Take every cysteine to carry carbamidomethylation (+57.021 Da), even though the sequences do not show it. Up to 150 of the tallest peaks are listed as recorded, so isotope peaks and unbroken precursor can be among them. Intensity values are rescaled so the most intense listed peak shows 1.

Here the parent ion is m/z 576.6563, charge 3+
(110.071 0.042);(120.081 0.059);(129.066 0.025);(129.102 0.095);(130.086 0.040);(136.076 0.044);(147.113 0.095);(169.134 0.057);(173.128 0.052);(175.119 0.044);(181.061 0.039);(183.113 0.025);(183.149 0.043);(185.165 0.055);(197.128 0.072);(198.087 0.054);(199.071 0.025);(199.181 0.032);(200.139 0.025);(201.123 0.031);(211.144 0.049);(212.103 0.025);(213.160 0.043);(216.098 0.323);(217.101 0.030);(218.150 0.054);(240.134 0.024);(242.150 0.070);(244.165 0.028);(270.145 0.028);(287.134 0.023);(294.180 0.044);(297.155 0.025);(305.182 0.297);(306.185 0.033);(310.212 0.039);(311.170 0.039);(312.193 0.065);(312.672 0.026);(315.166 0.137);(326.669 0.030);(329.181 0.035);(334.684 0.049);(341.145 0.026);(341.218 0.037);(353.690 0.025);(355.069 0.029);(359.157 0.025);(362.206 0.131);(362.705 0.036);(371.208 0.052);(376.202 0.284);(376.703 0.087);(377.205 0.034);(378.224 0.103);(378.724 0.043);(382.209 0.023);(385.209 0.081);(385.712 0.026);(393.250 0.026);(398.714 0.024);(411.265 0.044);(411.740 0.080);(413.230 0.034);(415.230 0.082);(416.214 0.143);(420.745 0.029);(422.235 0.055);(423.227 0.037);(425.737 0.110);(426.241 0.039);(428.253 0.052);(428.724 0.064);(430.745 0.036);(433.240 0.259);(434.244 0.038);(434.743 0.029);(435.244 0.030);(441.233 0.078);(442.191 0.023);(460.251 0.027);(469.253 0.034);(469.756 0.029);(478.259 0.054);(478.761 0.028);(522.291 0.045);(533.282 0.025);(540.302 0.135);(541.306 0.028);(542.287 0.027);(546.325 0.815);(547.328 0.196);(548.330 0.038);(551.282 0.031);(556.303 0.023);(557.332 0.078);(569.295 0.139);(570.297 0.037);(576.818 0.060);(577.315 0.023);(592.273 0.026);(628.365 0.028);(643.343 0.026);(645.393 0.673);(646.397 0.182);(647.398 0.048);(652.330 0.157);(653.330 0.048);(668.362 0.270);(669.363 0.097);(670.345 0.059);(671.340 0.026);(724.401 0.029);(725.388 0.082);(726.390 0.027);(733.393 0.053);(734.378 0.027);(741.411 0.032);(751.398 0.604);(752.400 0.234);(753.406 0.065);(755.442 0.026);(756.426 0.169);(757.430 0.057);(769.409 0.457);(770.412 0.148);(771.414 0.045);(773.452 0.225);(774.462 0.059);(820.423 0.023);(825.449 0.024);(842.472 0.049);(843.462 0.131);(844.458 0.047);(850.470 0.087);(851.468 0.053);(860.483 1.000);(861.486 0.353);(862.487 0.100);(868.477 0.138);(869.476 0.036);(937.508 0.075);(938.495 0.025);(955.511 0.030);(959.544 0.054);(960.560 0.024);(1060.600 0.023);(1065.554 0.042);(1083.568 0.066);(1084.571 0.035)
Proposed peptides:
* VPLTEQTVSQVLQSAK	fair
* PVLTEQTVSQVLQSAK	speculative
Precursor neutral mass: 1726.947 Da
Annotated peaks for the first candidate:
y8	860.48
y5	546.33
y6	645.39
b7-H2O	751.40
b7	769.41
y8 M+1	861.49
internal SQ	216.10
y3	305.18
b6	668.36
y4	433.24
b7-H2O M+1	752.40
y7	773.45
y5 M+1	547.33
y6 M+1	646.40
y7-NH3	756.43
b7 M+1	770.41
y4-NH3	416.21
internal PLTEQ	569.30
b8	868.48
internal VSQ	315.17
b5	540.30
y8-NH3	843.46
y7-H2O++	378.22
y8 M+2	862.49
b6 M+1	669.36
y1-H2O	129.10
y1	147.11
b8-H2O	850.47
y4-H2O	415.23
internal PLTE	441.23
b9-H2O	937.51
b2	197.13
internal LQ	242.15
b10	1083.57
internal PLT	312.19
b7-H2O M+2	753.41
internal PLTEQT	670.35
y7 M+1	774.46
y7-NH3 M+1	757.43
a2	169.13
y8-NH3++	422.24
internal VL-CO	185.17
internal SQ-H2O	198.09
y9	959.54
y2	218.15
b8-H2O M+1	851.47
internal SQVL	428.25
y8-H2O	842.47
internal PL	211.14
y6 M+2	647.40
y8-NH3 M+1	844.46
b5-H2O	522.29
b7 M+2	771.41
internal PLT-H2O	294.18
y7-H2O++ M+1	378.72
internal PL-CO	183.15
internal VL	213.16
b10-H2O	1065.55
y1-NH3	130.09
internal QTV-H2O	311.17
b3	310.21
y4 M+1	434.24
y5 M+2	548.33
internal PLTEQ M+1	570.30
internal QVL	341.22
y8++	430.75
b8 M+1	869.48
internal QTV	329.18
b10 M+1	1084.57
y3 M+1	306.19
a7	741.41
y2-NH3	201.12
b9	955.51
internal SQ M+1	217.10
y6-NH3	628.37
b5 M+1	541.31
y7-H2O	755.44
internal TEQ-H2O	341.15
b4-H2O	393.25
internal TEQ	359.16
internal VSQ-H2O	297.16
y2-H2O	200.14
internal QSA	287.13
y10	1060.60

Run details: Species: Homo sapiens. Fragmentation used: HCD.